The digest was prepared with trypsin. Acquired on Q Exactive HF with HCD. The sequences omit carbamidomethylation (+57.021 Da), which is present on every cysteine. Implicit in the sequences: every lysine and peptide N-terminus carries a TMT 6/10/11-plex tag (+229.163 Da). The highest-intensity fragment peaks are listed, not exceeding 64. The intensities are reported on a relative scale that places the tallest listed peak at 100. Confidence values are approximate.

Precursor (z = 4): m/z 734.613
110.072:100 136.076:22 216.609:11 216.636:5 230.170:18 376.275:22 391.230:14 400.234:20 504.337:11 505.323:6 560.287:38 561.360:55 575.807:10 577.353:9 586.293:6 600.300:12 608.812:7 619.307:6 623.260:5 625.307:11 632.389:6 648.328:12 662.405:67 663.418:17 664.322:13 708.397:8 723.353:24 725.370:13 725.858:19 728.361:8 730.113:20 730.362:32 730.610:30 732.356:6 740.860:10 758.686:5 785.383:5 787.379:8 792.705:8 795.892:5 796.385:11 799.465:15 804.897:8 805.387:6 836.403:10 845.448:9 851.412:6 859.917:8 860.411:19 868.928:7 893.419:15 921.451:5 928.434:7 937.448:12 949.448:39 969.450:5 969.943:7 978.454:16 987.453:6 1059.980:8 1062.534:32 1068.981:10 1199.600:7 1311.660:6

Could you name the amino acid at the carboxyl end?
Lysine (K)

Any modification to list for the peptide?
No modifications to list.

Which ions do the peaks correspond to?
376.275: y1, 504.337: y2, 561.360: y3, 662.405: y4, 799.465: y5, 400.234: y5²⁺, 575.807: y8²⁺, 740.860: y11²⁺, 804.897: y12²⁺, 868.928: y13²⁺, 937.448: y14²⁺, 625.307: y14³⁺, 560.287: b3, 723.353: b4, 949.448: b6, 1062.534: b7, 1199.600: b8, 600.300: b8²⁺, 664.322: b9²⁺, 728.361: b10²⁺, 785.383: b11²⁺, 893.419: b13²⁺, 987.453: b15²⁺, 1068.981: b16²⁺, 758.686: b17³⁺, 391.230: y5-H2O²⁺, 732.356: y11-NH3²⁺, 795.892: y12-H2O²⁺, 796.385: y12-NH3²⁺, 859.917: y13-H2O²⁺, 860.411: y13-NH3²⁺, 928.434: b14-NH3²⁺, 978.454: b15-H2O²⁺, 1059.980: b16-H2O²⁺, 921.451: a6, 730.113: precursor-H2O⁴⁺, 730.362: precursor-NH3⁴⁺, 110.072: immonium H, 136.076: immonium Y, 230.170: tag ion, 730.610: precursor-NH3⁴⁺ iso1

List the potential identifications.
NTDYPELHQQNTDSTYHTGQK [almost certain, 99%]

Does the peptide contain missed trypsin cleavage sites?
No site was missed.